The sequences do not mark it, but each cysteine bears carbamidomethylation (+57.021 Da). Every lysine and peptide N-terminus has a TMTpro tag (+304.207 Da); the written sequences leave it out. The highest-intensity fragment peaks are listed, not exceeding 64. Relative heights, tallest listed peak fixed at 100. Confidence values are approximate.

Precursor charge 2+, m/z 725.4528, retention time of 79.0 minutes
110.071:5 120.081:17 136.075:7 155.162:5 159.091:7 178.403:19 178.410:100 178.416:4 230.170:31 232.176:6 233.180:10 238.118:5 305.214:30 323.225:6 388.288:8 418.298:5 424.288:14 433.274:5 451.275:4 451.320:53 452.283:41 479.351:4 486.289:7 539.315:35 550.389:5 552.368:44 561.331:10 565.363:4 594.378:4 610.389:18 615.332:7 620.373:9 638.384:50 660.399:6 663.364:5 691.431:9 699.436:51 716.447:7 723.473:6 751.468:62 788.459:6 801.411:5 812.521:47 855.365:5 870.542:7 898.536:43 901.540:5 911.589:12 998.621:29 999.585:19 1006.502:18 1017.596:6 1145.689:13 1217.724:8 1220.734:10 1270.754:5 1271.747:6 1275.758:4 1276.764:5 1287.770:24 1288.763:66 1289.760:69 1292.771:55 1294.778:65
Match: FSVLFTK
Assignment confidence: 0.99
Also possible: none in contention
Modifications: only the fixed ones; Formula: C58[13C]14H114N10[15N]4O16; Bonds covered: 6 of 6; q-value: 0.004; Taxon: Bos taurus; Residues the ladder does not order: none
Assigned peaks: imm(F) 120.081; intact tag 305.214; a1 424.288; y1 451.320; b1 452.283; b2 539.315; y2 552.368; a3 610.389; b3-H2O 620.373; b3 638.384; y3 699.436; precursor-H2O 2+ 716.447; a4 723.473; b4 751.468; y4 812.521; a5 870.542; b5 898.536; y5 911.589; y6 998.621; b6 999.585

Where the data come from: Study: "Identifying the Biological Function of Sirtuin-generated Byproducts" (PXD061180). The sample derives from Homo sapiens. Sample conditions: strain: HCT116; material: cell lysate; extract: soluble fraction after 48-58 °C heat gradient; multiplexed treatments: water control, O-acetyl-ADP-ribose, ADP-ribose, nicotinamide, NAD, AMP (1 mM each). The protein sample was treated with trypsin for digestion. Instrument = Orbitrap Fusion Lumos; fragmentation = HCD.